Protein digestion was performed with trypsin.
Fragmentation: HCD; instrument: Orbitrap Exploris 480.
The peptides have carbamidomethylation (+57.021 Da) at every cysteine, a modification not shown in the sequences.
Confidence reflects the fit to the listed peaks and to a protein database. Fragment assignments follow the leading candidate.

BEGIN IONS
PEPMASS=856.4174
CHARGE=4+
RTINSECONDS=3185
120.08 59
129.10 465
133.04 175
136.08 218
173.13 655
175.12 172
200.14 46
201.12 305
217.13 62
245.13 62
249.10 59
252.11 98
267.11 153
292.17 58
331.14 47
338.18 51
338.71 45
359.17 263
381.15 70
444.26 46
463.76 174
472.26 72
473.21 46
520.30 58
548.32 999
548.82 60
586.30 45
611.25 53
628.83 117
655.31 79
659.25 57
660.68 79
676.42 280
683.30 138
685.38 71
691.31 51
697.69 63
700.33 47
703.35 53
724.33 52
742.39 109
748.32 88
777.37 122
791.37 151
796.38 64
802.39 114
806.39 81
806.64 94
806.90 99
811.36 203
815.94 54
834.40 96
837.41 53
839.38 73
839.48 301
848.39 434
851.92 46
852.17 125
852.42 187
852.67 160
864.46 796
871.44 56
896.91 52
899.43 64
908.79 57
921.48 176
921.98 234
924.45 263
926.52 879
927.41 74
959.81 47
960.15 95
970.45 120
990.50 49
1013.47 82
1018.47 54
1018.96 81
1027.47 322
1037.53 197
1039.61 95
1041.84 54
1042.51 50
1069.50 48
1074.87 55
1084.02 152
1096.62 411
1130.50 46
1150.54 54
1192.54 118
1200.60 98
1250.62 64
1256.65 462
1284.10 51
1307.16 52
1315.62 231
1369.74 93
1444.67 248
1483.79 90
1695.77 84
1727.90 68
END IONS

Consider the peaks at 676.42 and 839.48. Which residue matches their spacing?
Here the gap is 163.06, a match for tyrosine (Y) with its residue mass of 163.06.

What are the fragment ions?
ion	m/z
y1 +R	175.12
y2 +Y	338.18
y4 +PI	548.32
y5 +K	676.42
y5^2+	338.71
y6 +Y	839.48
y7 +S	926.52
y7^2+	463.76
y8^2+ +I	520.30
y9 +G	1096.62
y9^2+	548.82
y10 +C	1256.65
y10^2+	628.83
y11 +I	1369.74
y11^2+	685.38
y12 +N	1483.79
y12^2+	742.39
y13^2+ +F	815.94
y14 +P	1727.90
y14^2+	864.46
y15^2+ +N	921.48
y17^3+ +EH	703.35
y21^3+	871.44
y23^3+ +HQ	959.81
y26^4+ +TDE	806.39
b2 +SL	201.12
b6	683.30
b7 +Q	811.36
b8 +L	924.45
b9 +L	1037.53
b10 +Y	1200.60
b11 +D	1315.62
b12 +E	1444.67
b13^2+ +H	791.37
b14 +N	1695.77
b14^2+	848.39
b15^2+ +P	896.91
b16^2+ +F	970.45
b17^2+ +N	1027.47
b18^2+ +I	1084.02
b20^2+ +CG	1192.54
b14-18^2+	839.38
b17-18^2+	1018.47
b17-17^2+	1018.96
a2	173.13
a6	655.31
precursor-18^4+	851.92
precursor-17^4+	852.17
int. PF-28	217.13
int. PF	245.13
int. EH-18	249.10
int. HN	252.11
int. EH	267.11
int. YK	292.17
int. ICG	331.14
int. NPF	359.17
int. EHN	381.15
int. PFNI	472.26
int. NPFN	473.21
imm F	120.08
imm C(cam)	133.04
imm Y	136.08
y26^4+ isotope	806.64
y26^4+ 2nd isotope	806.90
precursor-17^4+ isotope	852.42
precursor-17^4+ 2nd isotope	852.67
y15^2+ isotope	921.98
y23^3+ isotope	960.15

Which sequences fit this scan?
{"SLTDEHQLLYDEHNPFNICGISYKPIYR": "secure, 99%"}